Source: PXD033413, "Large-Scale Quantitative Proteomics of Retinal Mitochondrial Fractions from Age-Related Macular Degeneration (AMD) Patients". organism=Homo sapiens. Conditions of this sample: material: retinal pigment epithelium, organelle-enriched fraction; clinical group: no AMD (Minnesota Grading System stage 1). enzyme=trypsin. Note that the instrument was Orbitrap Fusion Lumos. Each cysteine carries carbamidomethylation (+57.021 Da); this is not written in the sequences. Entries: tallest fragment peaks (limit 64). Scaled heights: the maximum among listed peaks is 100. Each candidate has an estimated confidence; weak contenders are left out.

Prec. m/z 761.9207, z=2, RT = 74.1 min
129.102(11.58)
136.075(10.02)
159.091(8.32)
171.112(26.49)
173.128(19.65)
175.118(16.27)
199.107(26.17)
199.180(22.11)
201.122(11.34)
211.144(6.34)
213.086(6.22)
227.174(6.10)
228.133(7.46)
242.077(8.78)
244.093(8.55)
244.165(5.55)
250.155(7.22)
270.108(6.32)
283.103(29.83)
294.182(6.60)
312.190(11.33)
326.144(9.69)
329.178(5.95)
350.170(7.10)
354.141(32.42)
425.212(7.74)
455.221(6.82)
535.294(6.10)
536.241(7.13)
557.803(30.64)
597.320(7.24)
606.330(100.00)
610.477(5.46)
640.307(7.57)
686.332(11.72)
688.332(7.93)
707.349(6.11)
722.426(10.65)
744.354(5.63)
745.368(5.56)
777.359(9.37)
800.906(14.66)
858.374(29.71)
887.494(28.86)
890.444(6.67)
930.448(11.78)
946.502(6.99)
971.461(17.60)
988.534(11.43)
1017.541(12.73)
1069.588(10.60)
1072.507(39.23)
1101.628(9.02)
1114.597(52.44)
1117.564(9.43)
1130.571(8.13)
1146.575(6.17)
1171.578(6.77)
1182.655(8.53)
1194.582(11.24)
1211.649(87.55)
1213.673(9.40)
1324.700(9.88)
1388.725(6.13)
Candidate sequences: {"TPIPPASHFSLSLR": "99%"}
Formula: C70H111N19O19
Cleavages seen: 7 of 13
Protein: Inositol polyphosphate 5-phosphatase K (INPP5K, Q9BT40)
Taxon: Homo sapiens
Precursor neutral mass: 1521.827 Da
Cleavage: one end was not made by the enzyme
Annotation: 175.118 -> y1, 722.426 -> y6, 946.502 -> y8, 1017.541 -> y9, 1114.597 -> y10, 557.803 -> y10 2+, 1211.649 -> y11, 606.330 -> y11 2+, 199.107 -> b2, 312.190 -> b3, 597.320 -> y11-H2O 2+, 294.182 -> b3-H2O, 171.112 -> a2, 173.128 -> int SL-CO, 201.122 -> int SL, 211.144 -> int PI